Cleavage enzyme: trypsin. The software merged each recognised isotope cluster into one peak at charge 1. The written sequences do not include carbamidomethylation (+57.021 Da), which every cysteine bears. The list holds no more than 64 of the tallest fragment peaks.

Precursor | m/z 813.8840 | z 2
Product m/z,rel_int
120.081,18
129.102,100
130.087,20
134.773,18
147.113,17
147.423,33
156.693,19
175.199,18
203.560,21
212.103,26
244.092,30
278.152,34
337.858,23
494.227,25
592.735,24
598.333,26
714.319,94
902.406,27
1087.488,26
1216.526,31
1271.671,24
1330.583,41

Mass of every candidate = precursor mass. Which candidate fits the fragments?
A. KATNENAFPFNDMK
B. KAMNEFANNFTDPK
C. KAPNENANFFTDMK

It's C: KAPNENANFFTDMK. For the b and y ions, the match counts are 3 for A, 2 for B and 8 for C.

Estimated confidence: confident
Annotated peaks:
y1-18	129.102
y12^2	714.319
y11	1330.583
y2	278.152
y10	1216.526
internal NE	244.092
y7	902.406
y9	1087.488
internal PN	212.103
y4	494.227
y1-17	130.087
imm(F)	120.081
y1	147.113